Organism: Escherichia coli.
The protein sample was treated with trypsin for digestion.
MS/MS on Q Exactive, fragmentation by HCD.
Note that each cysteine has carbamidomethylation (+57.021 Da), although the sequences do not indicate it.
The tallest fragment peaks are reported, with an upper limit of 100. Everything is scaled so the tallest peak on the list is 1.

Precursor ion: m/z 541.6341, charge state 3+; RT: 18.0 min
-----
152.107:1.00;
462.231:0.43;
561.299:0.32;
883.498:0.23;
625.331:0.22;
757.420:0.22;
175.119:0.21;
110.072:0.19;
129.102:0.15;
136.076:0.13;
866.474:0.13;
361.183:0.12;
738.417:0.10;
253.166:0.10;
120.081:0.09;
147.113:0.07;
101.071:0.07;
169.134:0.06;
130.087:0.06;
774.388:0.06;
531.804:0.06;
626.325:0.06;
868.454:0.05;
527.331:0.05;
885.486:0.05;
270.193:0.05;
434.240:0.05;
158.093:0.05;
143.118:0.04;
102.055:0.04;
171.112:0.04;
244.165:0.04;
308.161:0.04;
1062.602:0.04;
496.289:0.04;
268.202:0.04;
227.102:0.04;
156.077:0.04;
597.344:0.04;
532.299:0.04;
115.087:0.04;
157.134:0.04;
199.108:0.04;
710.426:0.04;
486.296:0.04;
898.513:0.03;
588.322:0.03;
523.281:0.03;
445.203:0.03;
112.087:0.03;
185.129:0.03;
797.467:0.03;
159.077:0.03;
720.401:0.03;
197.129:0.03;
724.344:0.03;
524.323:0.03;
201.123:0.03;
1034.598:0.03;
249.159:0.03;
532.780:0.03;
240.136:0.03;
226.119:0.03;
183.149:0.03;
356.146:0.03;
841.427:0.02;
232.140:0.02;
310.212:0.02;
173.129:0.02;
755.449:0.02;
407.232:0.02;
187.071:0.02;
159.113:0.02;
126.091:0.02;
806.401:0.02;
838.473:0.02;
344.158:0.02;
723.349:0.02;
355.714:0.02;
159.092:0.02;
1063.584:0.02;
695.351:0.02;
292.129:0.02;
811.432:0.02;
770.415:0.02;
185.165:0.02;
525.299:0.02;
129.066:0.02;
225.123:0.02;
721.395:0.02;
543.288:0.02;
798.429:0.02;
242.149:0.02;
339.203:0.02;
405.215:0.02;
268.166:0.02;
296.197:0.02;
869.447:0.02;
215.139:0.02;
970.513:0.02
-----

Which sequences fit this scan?
LRPEELQK[+68.0262]VTGER, probability 99%

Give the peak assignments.
101.071 imm(Q), 102.055 imm(E), 112.087 imm(R-NH3), 158.093 y1-NH3, 175.119 y1, 240.136 b4-NH3²⁺, 253.166 b2-NH3, 270.193 b2, 344.158 y3-NH3, 356.146 internal PEE, 361.183 y3, 434.240 y7-H2O²⁺, 445.203 y4-NH3, 462.231 y4, 496.289 b4, 531.804 b8²⁺, 543.288 y5-H2O, 561.299 y5, 625.331 b5, 710.426 a6, 720.401 b6-H2O, 721.395 b6-NH3, 738.417 b6, 757.420 y6, 866.474 b7, 868.454 y7-NH3, 885.486 y7, 1034.598 a8, 1062.602 b8

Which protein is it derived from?
DNA topoisomerase 4 subunit A (parC, P0AFI3), residues 709 to 721.